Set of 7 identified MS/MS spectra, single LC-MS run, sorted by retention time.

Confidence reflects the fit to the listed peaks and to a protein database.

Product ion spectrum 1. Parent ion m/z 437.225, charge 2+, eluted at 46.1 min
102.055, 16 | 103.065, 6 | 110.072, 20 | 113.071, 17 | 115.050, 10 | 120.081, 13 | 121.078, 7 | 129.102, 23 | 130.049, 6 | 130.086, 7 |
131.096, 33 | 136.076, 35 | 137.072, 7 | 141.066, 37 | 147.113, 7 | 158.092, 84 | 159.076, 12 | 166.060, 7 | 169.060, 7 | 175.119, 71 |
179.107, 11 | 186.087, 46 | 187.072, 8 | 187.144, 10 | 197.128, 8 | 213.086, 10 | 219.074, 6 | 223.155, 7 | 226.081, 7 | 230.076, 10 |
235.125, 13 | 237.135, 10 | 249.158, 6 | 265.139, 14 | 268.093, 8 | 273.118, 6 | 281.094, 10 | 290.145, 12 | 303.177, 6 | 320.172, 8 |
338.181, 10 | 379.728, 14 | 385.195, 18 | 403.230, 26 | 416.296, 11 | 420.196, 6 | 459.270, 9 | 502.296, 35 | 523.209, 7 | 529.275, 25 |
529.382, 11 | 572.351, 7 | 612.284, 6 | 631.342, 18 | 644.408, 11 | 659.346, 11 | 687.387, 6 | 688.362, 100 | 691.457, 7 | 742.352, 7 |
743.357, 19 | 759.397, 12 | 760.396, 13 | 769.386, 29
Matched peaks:
ion	m/z
y1	175.119
y2	290.145
y3	403.230
y4	502.296
y5	631.342
y6	688.362
y7	759.397
b2	186.087
y2-NH3	273.118
b2-NH3	169.060
b3-NH3	226.081
a2	158.092
int GE-CO	159.076
int GE	187.072
imm. E	102.055
Sequence: NAGEVLDR
Est. probability: 99%
Could also be: n/a
Chemical formula: C35H60N12O14
Neutral mass: 872.435 Da
Stretches of unproven order: none

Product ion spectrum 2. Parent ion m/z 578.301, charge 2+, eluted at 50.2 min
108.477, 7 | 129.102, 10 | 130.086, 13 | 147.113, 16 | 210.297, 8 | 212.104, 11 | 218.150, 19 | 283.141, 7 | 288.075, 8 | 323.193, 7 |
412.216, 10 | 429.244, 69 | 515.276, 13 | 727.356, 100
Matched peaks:
ion	m/z
y1	147.113
y2	218.150
y4	429.244
b5	515.276
b7	727.356
y1-H2O	129.102
y1-NH3	130.086
y4-NH3	412.216
int PN	212.104
int PNA	283.141
Sequence: RGMAVPDPNAK
Est. probability: 90%
Could also be: n/a
Chemical formula: C48H82N16O15S
Neutral mass: 1154.587 Da
Stretches of unproven order: R1-V5, P6-D7, P8-N9

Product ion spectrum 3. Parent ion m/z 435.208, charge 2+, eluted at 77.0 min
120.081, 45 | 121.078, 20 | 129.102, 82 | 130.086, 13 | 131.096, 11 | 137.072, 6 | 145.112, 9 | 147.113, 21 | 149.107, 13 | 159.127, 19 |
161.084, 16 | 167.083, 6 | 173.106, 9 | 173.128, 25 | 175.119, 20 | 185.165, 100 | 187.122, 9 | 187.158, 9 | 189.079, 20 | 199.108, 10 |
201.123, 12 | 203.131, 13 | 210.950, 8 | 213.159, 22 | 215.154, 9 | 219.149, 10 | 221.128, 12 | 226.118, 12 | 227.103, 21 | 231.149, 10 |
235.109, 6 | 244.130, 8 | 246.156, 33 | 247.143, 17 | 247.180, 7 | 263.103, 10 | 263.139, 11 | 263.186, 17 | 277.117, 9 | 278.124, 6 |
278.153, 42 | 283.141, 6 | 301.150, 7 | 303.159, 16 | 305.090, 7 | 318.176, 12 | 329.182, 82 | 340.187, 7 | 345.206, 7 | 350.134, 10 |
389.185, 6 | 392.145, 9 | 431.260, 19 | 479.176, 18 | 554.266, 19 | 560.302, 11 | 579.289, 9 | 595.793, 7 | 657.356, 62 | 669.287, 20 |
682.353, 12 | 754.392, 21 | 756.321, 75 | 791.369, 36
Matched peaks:
ion	m/z
y1	147.113
y2	278.153
y4	554.266
y5	669.287
y6	756.321
b2	201.123
y1-H2O	129.102
y1-NH3	130.086
y3-H2O	389.185
a2	173.128
int SDF	350.134
int DFE	392.145
int SDFE	479.176
imm. F	120.081
Sequence: ISDFEMK
Est. probability: 98%
Could also be: n/a
Chemical formula: C38H60N8O13S
Neutral mass: 868.401 Da
Stretches of unproven order: F4-E5

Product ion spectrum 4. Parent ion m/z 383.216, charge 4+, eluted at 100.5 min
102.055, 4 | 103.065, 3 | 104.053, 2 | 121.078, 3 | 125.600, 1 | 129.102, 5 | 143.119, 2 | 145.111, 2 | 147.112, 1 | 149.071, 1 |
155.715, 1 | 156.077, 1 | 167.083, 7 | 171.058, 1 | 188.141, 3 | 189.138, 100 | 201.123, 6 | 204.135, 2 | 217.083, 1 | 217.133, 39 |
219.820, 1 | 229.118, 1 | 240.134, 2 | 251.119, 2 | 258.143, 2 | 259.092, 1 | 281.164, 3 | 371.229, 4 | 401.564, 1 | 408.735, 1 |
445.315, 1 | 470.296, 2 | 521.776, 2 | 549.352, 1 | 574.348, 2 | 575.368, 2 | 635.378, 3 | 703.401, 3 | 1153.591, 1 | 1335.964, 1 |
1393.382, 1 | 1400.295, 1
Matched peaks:
ion	m/z
y1	147.112
y2	204.135
y4	445.315
y5	574.348
y6	703.401
b2	258.143
b3	371.229
b4	470.296
y1-H2O	129.102
y9-H2O(2+)	521.776
b2-H2O	240.134
imm. E	102.055
Sequence: KELVEDIEELKGK
Est. probability: 90%
Could also be: n/a
Chemical formula: C67H116N16O24
Neutral mass: 1528.835 Da
Stretches of unproven order: K1-E2, E5-I7, L10-K11

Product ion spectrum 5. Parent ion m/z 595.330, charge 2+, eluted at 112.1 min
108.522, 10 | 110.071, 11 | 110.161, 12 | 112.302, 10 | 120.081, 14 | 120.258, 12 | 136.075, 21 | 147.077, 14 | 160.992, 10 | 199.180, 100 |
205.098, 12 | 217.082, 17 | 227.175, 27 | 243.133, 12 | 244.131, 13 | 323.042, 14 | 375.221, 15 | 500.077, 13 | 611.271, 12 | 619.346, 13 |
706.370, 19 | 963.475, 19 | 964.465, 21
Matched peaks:
ion	m/z
y3	375.221
y5	619.346
y6	706.370
y8	963.475
b2	227.175
a2	199.180
int LE	243.133
imm. F	120.081
Sequence: LLEQSPFVEK
Est. probability: 90%
Could also be: n/a
Chemical formula: C55H88N12O17
Neutral mass: 1188.645 Da
Stretches of unproven order: E3-Q4, P6-F7, V8-K10

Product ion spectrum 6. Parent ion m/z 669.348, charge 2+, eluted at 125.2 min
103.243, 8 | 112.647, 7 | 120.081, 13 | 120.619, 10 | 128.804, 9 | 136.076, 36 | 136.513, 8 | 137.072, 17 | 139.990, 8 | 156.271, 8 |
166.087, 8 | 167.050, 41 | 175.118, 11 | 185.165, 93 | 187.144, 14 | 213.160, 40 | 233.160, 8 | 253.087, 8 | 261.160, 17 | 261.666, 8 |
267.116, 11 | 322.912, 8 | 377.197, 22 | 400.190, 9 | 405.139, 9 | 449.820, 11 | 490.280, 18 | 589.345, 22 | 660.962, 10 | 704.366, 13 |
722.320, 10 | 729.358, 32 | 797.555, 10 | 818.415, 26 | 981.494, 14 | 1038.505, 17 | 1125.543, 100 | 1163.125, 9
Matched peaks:
ion	m/z
y1	175.118
y3	377.197
y4	490.280
y5	589.345
y6	704.366
y7	818.415
y8	981.494
y9	1038.505
y10	1125.543
b2	213.160
a2	185.165
imm. Y	136.076
Sequence: VLSGYNDVIMAR
Est. probability: 99%
Could also be: n/a
Chemical formula: C58H96N16O18S
Neutral mass: 1336.681 Da
Stretches of unproven order: V1-L2, M10-A11

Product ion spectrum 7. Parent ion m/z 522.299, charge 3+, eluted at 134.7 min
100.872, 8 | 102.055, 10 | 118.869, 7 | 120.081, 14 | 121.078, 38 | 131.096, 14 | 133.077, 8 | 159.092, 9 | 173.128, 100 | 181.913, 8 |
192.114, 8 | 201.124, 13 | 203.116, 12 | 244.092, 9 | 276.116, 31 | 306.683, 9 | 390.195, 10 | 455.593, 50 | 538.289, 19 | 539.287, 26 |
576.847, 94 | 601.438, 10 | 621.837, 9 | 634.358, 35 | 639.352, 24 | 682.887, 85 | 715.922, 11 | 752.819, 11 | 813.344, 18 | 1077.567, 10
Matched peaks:
ion	m/z
y10(2+)	576.847
y11(2+)	634.358
y12(2+)	682.887
y12(3+)	455.593
b2	201.124
b12(2+)	639.352
a2	173.128
Sequence: SIPDIRPGDVVQLR
Est. probability: 90%
Could also be: n/a
Chemical formula: C68H117N21O21
Neutral mass: 1563.875 Da
Stretches of unproven order: S1-I2, I5-Q12, L13-R14

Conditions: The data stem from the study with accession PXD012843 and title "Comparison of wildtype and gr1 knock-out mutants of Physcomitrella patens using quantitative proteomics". Organism(s): Physcomitrium patens. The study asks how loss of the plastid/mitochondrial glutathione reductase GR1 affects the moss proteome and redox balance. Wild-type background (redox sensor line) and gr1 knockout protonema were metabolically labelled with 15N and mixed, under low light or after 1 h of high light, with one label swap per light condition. The sample: material: protonema; treatment: high light; time: 1 h; mixed genotypes: wild type background (plastid roGFP2 sensor line) and gr1 knockout. Digested with trypsin. Instrument and fragmentation method: Q Exactive, HCD.